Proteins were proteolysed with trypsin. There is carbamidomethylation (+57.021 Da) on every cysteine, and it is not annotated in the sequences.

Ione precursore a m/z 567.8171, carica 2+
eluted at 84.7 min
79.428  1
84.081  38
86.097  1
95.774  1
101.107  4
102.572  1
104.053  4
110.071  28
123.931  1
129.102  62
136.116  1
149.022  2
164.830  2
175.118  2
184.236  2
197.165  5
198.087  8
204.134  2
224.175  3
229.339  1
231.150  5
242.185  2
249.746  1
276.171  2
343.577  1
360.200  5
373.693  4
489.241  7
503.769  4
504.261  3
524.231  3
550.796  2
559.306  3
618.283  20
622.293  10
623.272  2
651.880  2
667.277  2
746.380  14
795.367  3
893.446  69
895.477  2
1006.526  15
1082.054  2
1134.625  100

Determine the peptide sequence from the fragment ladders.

The uncharged mass of the precursor at m/z 567.8171 (2+) is 1133.620 Da.

y ladder from the C-terminus, baseline water + proton = 19.018:
y1 175.118: +156.100 = R
y3 360.200: +185.082 = a mass that would fit A + N, or G + Q
y4 489.241: +129.041 = E
y5 618.283: +129.042 = E
y6 746.380: +128.097 = K
y7 893.446: +147.066 = F
y8 1006.526: +113.080 = L/I
From: last y ion; to: whole peptide (MH+); difference: 128.10 = K

These steps get as far as KLFKEE[185.082]R, leaving the gaps open. Each L may be isoleucine.

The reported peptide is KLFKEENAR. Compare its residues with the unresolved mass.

185.082 = NA (calculated 185.080)
The whole peptide comes to 1133.619 Da, against 1133.620 measured.

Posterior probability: 0.99
Peak annotations: 175.118 (y1 +R), 360.200 (y3 +NA), 489.241 (y4 +E), 618.283 (y5 +E), 746.380 (y6 +K), 373.693 (y6^2+), 893.446 (y7 +F), 1006.526 (y8 +L), 503.769 (y8^2+), 242.185 (b2 +KL), 224.175 (b2-H2O), 101.107 (a1), 559.306 (precursor-NH3^2+), 1134.625 (precursor), 84.081 (imm K-NH3), 86.097 (imm L/I)